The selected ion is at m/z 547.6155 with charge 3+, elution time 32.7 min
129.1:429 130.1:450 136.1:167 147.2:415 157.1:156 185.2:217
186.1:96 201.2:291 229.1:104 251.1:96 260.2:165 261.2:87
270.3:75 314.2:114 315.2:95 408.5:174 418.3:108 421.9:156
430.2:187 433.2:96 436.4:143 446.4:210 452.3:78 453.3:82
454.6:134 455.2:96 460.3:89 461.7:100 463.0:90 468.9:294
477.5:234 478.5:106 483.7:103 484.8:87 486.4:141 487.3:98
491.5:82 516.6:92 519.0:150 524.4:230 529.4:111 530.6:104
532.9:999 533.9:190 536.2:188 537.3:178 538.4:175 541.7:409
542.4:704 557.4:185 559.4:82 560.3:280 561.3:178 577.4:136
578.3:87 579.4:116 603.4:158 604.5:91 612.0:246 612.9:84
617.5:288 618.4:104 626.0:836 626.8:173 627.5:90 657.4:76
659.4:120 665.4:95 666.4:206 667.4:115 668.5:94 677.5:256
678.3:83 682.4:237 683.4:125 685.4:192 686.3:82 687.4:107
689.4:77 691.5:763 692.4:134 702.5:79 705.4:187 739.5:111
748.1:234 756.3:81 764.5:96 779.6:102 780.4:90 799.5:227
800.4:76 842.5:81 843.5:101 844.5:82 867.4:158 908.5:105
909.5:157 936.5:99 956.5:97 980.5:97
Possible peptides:
1. RVETAQNHQWMLK 99%
PTMs: none
Elemental formula: C71H113N23O20S
Monoisotopic mass: 1639.8253 Da
Precursor error: -0.4 ppm
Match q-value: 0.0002
Protein match: Intraflagellar transport protein 81 homolog (IFT81, Q8WYA0)
Location: 195-207
Organism: Homo sapiens
Observed mass: 1639.825 Da
Fragment assignments: 532.9 (b9 2+), 626.0 (b10 2+), 691.5 (b11 2+), 130.1 (y1-NH3), 129.1 (a1 or y1-H2O), 147.2 (y1), 541.7 (p-H2O 3+), 468.9 (b8 2+), 748.1 (b12 2+), 799.5 (b7), 685.4 (b6), 705.4 (y5), 557.4 (b5), 260.2 (y2), 421.9 (y6 2+), 486.4 (b4), 577.4 (y4), 936.5 (b8), 956.5 (y7), 686.3 (b6 isotope), 842.5 (y6), 800.4 (b7 isotope), 657.4 (a6), 270.3 (b5-H2O 2+)

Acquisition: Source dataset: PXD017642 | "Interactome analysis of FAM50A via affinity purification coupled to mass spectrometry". Sample from Homo sapiens. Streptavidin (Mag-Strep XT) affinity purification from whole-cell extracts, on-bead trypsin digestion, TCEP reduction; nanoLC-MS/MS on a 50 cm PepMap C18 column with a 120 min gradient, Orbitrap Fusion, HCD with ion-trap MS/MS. Experimental condition: strain: HEK-293T/17; material: cells, whole-cell extract; extract: streptavidin affinity purification, on-bead tryptic digest. Proteins were proteolysed with trypsin. Tandem mass spectra were obtained on Orbitrap Fusion by means of HCD fragmentation. Fragment m/z values are accurate only to about 0.5.